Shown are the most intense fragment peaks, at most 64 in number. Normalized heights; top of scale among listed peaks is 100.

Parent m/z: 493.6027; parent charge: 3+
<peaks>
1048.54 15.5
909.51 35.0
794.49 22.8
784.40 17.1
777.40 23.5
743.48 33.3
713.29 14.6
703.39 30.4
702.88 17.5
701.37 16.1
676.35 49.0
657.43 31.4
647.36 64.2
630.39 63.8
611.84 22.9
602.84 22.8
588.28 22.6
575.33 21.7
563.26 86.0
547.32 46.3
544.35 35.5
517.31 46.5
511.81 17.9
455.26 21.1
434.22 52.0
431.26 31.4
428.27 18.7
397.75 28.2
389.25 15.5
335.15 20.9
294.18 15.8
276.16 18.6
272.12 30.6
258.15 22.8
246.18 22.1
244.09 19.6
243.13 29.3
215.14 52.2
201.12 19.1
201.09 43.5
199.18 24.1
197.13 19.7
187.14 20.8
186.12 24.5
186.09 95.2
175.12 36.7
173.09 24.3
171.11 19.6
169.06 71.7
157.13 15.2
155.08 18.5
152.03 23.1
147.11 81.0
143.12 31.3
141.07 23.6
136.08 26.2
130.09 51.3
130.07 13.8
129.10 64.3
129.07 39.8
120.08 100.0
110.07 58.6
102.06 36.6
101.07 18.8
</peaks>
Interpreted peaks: y1 (147.11), y2 (246.18), y4 (431.26), y5 (544.35), y6 (657.43), y7 (794.49), y7++ (397.75), y8 (909.51), y8++ (455.26), y9++ (511.81), y10++ (547.32), y11++ (611.84), y12++ (647.36), b2 (186.09), b10 (1048.54), y1-H2O (129.10), y1-NH3 (130.09), y11-H2O++ (602.84), y13-NH3++ (702.88), b2-NH3 (169.06), int(AEA) (272.12), Q immonium (101.07), E immonium (102.06), H immonium (110.07)
Assignment: GQAEALDHLLGQVK (99%)
PTMs: none | Calculated monoisotopic mass: 1477.7889 Da | Precursor mass error: -1.8 ppm | Explained intensity: 44% | Backbone bonds with an ion: 11 of 13 | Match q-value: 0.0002 | Protein match: Ankyrin repeat and fibronectin type-III domain-containing protein 1-like (ANKFN1L, A0A8V0Z946) | Organism: Gallus gallus | Precursor neutral mass: 1477.786 Da | Residues the ladder does not order: G1-Q2, G11-Q12

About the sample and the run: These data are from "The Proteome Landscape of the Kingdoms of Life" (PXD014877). Recorded for this sample: organism: Gallus gallus; fraction: high-pH fraction 7. The proteins were cleaved with trypsin. Tandem mass spectra were obtained on Q Exactive by means of HCD fragmentation.